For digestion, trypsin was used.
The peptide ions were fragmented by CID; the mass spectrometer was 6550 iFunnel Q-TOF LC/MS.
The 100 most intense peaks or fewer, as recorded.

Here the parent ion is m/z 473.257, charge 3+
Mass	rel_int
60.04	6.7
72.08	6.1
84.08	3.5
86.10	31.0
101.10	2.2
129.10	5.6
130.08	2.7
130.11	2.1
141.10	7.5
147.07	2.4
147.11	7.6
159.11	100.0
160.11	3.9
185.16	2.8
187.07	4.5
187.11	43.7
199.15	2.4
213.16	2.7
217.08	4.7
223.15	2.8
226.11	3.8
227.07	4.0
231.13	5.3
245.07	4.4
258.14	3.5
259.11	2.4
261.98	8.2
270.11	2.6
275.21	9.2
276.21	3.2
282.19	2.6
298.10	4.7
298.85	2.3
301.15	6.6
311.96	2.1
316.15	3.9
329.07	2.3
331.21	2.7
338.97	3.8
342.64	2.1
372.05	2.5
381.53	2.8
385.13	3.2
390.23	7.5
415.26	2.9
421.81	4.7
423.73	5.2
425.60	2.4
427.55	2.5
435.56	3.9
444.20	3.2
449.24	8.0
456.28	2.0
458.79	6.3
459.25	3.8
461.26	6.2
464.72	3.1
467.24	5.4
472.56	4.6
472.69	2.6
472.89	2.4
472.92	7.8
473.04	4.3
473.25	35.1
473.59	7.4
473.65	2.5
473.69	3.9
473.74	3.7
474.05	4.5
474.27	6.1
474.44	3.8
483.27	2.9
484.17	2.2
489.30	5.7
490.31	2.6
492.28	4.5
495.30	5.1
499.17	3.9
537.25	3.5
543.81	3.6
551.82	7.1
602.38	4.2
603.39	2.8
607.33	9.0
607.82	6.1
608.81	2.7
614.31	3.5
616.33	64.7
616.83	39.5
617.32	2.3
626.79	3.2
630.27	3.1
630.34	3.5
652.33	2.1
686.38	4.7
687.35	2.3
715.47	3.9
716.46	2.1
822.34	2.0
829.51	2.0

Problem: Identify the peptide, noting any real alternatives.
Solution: SVEDASNLIVDKK
Assignment confidence: very high, 99%

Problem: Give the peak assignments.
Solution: 147.11 y1; 275.21 y2; 390.23 y3; 489.30 y4; 602.38 y5; 715.47 y6; 829.51 y7; 415.26 y7^2; 551.82 y10^2; 616.33 y11^2; 187.11 b2; 316.15 b3; 607.33 y11-H2O^2; 607.82 y11-NH3^2; 159.11 a2; 473.25 p^3; 456.28 int IVDK; 72.08 V immonium; 84.08 K-NH3 immonium; 86.10 L/I immonium; 160.11 a2 M+1; 276.21 y2 M+1; 473.59 p^3 M+1; 490.31 y4 M+1; 603.39 y5 M+1; 616.83 y11^2 M+1